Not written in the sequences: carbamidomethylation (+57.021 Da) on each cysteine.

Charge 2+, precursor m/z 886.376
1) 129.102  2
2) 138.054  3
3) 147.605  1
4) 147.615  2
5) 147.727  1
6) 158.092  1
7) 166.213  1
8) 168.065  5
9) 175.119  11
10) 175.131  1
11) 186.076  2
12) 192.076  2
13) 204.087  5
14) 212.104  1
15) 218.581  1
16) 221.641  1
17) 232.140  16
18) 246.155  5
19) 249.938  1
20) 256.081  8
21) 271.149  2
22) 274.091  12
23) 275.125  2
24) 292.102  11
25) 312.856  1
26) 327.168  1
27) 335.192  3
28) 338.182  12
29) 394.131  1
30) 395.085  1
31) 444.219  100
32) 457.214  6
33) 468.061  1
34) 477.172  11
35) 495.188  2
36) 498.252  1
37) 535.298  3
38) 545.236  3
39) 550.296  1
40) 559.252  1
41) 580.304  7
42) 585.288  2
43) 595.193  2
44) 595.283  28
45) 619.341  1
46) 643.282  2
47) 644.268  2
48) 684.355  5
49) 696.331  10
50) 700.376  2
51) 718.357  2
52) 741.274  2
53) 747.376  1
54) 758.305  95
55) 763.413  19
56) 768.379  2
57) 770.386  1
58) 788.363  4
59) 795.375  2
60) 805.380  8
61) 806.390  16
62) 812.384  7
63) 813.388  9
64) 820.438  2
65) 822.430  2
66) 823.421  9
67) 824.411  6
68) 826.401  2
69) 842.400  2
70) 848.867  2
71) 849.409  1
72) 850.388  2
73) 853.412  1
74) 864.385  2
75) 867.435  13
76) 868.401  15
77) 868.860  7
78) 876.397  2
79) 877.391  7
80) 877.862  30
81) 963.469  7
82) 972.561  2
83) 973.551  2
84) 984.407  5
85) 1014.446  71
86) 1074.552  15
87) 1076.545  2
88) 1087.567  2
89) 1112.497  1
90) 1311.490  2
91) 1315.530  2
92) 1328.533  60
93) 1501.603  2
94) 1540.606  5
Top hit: NRGEGEDPEQTDPDRG, probability 99%
Modifications: none; Elemental formula: C68H106N24O32; Intensity explained: 54%; Bonds covered: 9 of 15; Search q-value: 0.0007; Observed mass: 1770.737 Da; Order not fixed by the main ion series: N1-R2, G3-E4, G5-E6, P8-E9, Q10-T11, P13-D14
Explained peaks: y4 = 444.22, b7 = 758.31, y9 = 1014.45, b12 = 1328.53, parent-NH3^2 = 877.86, y2 = 232.14, b4 = 457.21, b14 = 1540.61, b9 = 984.41, y7 = 788.36, y12 = 1315.53, b12-NH3 = 1311.49, b6 = 643.28, b7-NH3 = 741.27, y14 = 1501.60, b15^2 = 848.87, b2 = 271.15, y5 = 559.25

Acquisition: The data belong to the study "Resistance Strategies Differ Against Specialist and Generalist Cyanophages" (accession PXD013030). The study examines how naturally resistant marine Synechococcus cyanobacteria resist infection by specialist and generalist cyanophages, and whether resistance acts outside the cell (blocking entry) or inside it (arrest during infection). Proteomics was run on cyanobacterial cultures infected with cyanophages, plus an uninfected culture. Protease: trypsin. Recorded with HCD fragmentation (instrument: Q Exactive).